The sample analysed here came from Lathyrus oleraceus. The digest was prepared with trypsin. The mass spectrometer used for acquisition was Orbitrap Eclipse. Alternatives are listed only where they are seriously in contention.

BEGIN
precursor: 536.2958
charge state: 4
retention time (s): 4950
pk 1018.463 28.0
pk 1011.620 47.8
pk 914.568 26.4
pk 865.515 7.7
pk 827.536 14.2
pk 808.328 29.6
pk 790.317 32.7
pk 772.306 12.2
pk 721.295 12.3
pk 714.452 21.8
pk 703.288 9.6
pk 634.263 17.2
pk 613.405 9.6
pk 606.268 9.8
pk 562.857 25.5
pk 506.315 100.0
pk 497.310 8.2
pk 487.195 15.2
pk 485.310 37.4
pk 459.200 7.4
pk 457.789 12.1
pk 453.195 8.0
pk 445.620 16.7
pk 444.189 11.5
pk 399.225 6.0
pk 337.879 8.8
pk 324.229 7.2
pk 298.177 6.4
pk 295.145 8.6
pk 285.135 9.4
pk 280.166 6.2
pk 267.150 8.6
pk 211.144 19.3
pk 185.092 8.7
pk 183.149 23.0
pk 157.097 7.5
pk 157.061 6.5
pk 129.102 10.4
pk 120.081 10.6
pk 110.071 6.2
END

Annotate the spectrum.
m/z 485.310: y4
m/z 613.405: y5
m/z 714.452: y6
m/z 827.536: y7
m/z 914.568: y8
m/z 457.789: y8(2+)
m/z 1011.620: y9
m/z 506.315: y9(2+)
m/z 337.879: y9(3+)
m/z 562.857: y10(2+)
m/z 445.620: y12(3+)
m/z 487.195: b4
m/z 634.263: b5
m/z 721.295: b6
m/z 808.328: b7
m/z 453.195: b8(2+)
m/z 1018.463: b9
m/z 129.102: y1-H2O
m/z 497.310: y9-H2O(2+)
m/z 703.288: b6-H2O
m/z 790.317: b7-H2O
m/z 444.189: b8-H2O(2+)
m/z 459.200: a4
m/z 606.268: a5
m/z 157.097: internal SP-CO
m/z 183.149: internal PI-CO
m/z 185.092: internal SP
m/z 211.144: internal PI
m/z 280.166: internal SPI-H2O
m/z 285.135: internal FH
m/z 298.177: internal SPI
m/z 324.229: internal PII
m/z 399.225: internal PSLT
m/z 110.071: Imm-H
m/z 120.081: Imm-F

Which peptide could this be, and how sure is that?
SDFHFSSPIIPSLTKPLQK [confident, 99%]

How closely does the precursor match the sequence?
The calculated value is m/z 536.2953, and the resulting error is +0.9 ppm.

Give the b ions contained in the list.
b4, b5, b6, b7, b8 and b9.